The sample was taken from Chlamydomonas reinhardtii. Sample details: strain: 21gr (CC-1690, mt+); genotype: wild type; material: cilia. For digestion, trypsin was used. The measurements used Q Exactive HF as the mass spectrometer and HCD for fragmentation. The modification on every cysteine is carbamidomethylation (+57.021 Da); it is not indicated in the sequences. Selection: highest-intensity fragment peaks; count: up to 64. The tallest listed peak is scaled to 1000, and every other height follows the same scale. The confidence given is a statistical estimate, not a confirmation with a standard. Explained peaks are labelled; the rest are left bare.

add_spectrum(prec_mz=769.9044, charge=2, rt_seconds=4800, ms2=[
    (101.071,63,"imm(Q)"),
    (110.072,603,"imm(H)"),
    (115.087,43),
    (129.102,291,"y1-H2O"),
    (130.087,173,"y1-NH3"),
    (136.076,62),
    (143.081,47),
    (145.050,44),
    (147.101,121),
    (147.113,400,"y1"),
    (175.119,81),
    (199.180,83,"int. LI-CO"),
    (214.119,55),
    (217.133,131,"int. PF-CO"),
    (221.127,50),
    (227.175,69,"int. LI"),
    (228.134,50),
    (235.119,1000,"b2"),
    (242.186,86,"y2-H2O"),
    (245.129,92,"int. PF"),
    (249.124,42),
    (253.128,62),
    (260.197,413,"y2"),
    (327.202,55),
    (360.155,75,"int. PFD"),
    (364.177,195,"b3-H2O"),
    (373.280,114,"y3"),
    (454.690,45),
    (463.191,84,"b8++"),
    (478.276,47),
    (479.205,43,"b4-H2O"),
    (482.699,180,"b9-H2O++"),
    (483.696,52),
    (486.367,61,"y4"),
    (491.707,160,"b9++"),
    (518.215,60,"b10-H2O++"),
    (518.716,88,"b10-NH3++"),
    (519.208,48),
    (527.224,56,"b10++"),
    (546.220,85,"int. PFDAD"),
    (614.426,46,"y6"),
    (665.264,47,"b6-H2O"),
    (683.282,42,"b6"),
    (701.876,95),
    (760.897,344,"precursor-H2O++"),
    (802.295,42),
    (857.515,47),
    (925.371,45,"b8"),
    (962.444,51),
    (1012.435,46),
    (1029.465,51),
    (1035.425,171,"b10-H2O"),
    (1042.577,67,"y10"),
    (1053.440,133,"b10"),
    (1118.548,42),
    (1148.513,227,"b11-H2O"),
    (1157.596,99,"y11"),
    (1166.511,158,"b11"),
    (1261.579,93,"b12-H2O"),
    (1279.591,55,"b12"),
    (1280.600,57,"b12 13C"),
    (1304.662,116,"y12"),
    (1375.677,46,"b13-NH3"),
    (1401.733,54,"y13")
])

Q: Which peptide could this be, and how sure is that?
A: HPFDADNQGALILK (99%)

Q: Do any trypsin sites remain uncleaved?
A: None were missed.

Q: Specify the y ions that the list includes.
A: y1, y2, y3, y4, y6, y10, y11, y12 and y13.

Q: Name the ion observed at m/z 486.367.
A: At m/z 486.367: y4, corresponding to the last 4 residues (LILK), charge 1+.

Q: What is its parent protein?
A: non-specific serine/threonine protein kinase (CHLRE_05g232750v5, Q6UPR2), residues 205 to 218.